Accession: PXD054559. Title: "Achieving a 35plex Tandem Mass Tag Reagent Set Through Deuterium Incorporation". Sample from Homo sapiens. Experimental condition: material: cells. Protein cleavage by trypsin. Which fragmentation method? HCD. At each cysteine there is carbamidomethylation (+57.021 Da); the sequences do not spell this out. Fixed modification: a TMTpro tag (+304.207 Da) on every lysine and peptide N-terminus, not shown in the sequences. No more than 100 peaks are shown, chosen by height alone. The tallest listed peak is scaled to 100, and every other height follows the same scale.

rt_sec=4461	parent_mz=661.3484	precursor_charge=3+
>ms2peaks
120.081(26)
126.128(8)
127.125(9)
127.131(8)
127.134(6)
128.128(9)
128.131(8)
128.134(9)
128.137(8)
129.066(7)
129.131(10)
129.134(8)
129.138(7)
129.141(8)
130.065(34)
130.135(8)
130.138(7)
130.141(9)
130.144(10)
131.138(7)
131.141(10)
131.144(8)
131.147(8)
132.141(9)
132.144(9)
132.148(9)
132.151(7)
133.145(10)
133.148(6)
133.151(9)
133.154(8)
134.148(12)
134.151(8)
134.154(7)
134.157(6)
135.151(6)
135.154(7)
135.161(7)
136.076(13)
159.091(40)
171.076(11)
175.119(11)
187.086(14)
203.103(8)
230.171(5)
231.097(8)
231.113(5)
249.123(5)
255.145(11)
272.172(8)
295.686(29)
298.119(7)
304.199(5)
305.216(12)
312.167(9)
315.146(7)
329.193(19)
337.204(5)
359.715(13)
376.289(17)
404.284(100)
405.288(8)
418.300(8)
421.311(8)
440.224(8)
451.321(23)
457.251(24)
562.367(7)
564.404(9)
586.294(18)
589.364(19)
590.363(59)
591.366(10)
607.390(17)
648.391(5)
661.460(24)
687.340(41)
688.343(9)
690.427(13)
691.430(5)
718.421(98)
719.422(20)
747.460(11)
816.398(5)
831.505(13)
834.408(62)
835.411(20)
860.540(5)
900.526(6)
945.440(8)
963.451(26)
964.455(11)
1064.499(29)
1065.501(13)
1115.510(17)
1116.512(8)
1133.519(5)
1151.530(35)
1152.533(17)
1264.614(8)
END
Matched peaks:
175.119	y1 +R
272.172	y2 +P
329.193	y3 +G
457.251	y4 +Q
586.294	y5 +E
687.340	y6 +T
834.408	y7 +F
963.451	y8 +E
1064.499	y9 +T
1151.530	y10 +S
1264.614	y11 +L
404.284	b1 +V
590.363	b2 +W
718.421	b3 +Q
831.505	b4 +L
255.145	y2-17
312.167	y3-17
440.224	y4-17
816.398	y7-18
945.440	y8-18
1133.519	y10-18
900.526	b5-18
376.289	a1
562.367	a2
690.427	a3
203.103	internal-TE-28
231.097	internal-TE
231.113	internal-FT-18
249.123	internal-FT
315.146	internal-WQ
120.081	F immonium
159.091	W immonium
305.216	intact tag
126.128	reporter ion
127.125	reporter ion
127.131	reporter ion
127.134	reporter ion
128.128	reporter ion
128.131	reporter ion
128.134	reporter ion
128.137	reporter ion
129.131	reporter ion
129.134	reporter ion
129.138	reporter ion
129.141	reporter ion
130.135	reporter ion
130.138	reporter ion
130.141	reporter ion
130.144	reporter ion
131.138	reporter ion
131.141	reporter ion
131.144	reporter ion
131.147	reporter ion
132.141	reporter ion
132.144	reporter ion
132.148	reporter ion
132.151	reporter ion
133.145	reporter ion
133.148	reporter ion
133.151	reporter ion
133.154	reporter ion
134.148	reporter ion
134.151	reporter ion
134.154	reporter ion
134.157	reporter ion
135.151	reporter ion
135.154	reporter ion
135.161	reporter ion
405.288	b1 iso1
591.366	b2 iso1
688.343	y6 iso1
691.430	a3 iso1
719.422	b3 iso1
835.411	y7 iso1
964.455	y8 iso1
1065.501	y9 iso1
1152.533	y10 iso1
Proposed peptide: VWQLSTEFTEQGPR
Match probability: 0.99
Modifications: only the fixed ones | Share of listed intensity explained: 79% | Backbone bonds with an ion: 13 of 13 | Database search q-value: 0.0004 | Source protein: Cytoplasmic dynein 2 intermediate chain 2 (DYNC2I2, Q96EX3) | Taxon: Homo sapiens | Observed mass: 1981.023 Da | Order taken from the database: none